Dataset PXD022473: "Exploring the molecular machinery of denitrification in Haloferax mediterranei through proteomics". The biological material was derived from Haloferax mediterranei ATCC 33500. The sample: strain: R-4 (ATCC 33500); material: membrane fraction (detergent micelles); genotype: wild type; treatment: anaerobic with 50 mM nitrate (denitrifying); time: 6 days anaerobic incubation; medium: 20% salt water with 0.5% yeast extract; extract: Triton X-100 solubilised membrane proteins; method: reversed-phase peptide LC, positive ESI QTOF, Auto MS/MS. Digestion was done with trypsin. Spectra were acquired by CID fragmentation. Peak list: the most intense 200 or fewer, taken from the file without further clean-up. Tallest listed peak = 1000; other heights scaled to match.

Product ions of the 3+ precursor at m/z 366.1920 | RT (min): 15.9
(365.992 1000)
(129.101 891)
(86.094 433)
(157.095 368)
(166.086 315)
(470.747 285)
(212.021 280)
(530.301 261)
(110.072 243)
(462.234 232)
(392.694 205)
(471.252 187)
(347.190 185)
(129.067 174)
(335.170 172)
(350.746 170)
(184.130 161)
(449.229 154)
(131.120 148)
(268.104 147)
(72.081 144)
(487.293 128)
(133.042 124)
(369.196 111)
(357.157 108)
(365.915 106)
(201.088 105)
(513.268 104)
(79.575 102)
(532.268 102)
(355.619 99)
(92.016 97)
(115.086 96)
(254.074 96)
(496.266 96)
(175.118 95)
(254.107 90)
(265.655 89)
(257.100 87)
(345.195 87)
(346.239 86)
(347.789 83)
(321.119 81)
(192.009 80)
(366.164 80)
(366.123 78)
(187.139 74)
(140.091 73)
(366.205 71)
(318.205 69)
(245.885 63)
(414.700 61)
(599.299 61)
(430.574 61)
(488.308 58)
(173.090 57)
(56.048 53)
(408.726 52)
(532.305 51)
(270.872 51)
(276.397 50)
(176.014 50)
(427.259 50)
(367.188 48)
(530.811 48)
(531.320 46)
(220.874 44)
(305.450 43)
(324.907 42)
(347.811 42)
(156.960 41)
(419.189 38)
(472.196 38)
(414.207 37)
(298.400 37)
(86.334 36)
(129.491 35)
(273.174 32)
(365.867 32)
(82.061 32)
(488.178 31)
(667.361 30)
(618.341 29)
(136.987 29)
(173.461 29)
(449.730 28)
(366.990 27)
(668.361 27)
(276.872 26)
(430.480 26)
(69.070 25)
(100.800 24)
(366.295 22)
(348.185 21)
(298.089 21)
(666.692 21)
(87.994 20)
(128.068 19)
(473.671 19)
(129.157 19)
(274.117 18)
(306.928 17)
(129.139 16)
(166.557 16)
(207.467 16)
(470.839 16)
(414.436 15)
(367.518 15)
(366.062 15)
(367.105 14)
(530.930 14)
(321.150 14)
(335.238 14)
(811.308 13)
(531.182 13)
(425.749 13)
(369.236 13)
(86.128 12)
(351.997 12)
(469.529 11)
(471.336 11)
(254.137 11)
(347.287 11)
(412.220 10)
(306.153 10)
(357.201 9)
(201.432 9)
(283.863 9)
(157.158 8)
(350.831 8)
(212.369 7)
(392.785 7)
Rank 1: GVLC(cam)HPK(carb)SR, 35%
Measured neutral mass: 1095.554 Da
Annotation: V immonium 72.08, L/I immonium 86.09, H immonium 110.07, a2 129.10, C(cam) immonium 133.04, b2 157.10, y1 175.12, y4++ 265.66, y4 530.30, y5 667.36